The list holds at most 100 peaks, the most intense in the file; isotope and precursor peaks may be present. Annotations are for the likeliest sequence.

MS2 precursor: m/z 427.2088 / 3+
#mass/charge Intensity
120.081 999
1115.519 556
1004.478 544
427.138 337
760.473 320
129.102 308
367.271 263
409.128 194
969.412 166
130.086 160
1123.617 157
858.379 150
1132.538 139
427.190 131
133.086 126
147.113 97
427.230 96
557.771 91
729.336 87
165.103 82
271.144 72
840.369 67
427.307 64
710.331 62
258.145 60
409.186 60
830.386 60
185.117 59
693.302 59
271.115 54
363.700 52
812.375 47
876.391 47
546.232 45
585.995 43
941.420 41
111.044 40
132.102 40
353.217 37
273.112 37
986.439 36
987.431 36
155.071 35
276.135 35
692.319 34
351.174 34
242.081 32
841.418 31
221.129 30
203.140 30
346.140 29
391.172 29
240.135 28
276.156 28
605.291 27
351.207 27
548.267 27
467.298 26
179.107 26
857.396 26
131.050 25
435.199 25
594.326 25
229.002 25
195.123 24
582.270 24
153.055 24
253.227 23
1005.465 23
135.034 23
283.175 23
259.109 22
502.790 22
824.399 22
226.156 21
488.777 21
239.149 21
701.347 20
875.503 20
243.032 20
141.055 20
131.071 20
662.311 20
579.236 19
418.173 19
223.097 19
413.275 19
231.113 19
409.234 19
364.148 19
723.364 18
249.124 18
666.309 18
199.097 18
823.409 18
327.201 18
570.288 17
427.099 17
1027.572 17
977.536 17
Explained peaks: y(1) +K (147.113), y(2) +E (276.156), y(4) +FF (570.288), y(5)(2+) +R (363.700), y(6) +D (841.418), y(8) +QY (1132.538), b(2) +FQ (276.135), b(5) +YDR (710.331), b(6) +F (857.396), b(7) +F (1004.478), y(1)-H2O (129.102), y(1)-NH3 (130.086), y(2)-H2O (258.145), y(6)-H2O (823.409), y(6)-NH3 (824.399), y(8)-NH3 (1115.519), y(8)-H2O(2+) (557.771), b(2)-NH3 (259.109), b(5)-H2O (692.319), b(5)-NH3 (693.302), b(6)-NH3 (840.369), b(7)-H2O (986.439), YDR internal (435.199), YDRF internal (582.270), F immonium (120.081)
Potential peptides:
1) FQYDRFFEK	0.99
Modified residues: none | Chemical formula: C62H82N14O16 | Calculated mass: 1278.6033 Da | Precursor error: +1.0 ppm | Intensity explained: 47% | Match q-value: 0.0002 | Protein match: 5-aminolevulinate synthase, non-specific, mitochondrial (ALAS1, P13196) | Species: Homo sapiens | Precursor neutral mass: 1278.605 Da | Residues the ladder does not order: none

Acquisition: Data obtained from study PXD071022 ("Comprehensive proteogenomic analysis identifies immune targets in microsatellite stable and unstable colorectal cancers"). Material from Homo sapiens was analysed. The sample: material: primary tumor tissue (colon); clinical group: colorectal adenocarcinoma; extract: HLA class I peptides (W6/32 immunoprecipitation). No enzymatic digestion preceded the measurement of these peptides. Instrument for these spectra: Orbitrap Ascend.